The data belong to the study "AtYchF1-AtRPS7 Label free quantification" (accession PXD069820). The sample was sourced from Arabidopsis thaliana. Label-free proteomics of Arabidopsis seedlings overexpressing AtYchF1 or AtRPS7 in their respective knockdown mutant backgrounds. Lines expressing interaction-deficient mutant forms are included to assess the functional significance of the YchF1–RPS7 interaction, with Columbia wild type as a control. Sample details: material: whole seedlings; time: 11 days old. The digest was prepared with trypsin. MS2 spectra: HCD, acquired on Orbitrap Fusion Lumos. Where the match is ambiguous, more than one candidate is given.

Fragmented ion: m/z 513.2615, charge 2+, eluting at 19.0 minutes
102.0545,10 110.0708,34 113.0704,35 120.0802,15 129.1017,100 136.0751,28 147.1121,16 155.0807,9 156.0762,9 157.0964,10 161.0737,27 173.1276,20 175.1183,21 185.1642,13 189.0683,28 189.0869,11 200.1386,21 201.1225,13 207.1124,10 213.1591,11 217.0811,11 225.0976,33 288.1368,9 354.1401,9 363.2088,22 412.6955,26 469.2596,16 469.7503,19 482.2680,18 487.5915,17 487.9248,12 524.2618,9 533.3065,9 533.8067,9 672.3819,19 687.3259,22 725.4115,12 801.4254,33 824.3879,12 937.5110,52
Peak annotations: 175.1183 [y1], 672.3819 [y5], 801.4254 [y6], 469.7503 [y7++], 225.0976 [b2], 354.1401 [b3], 102.0545 [Imm-E], 110.0708 [Imm-H]
Proposed peptide: SHETWLPR
Assignment confidence: fairly confident
Other candidates: -
PTMs: none | Backbone bonds with an ion: 4 of 7 | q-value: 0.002 | Observed mass: 1024.508 Da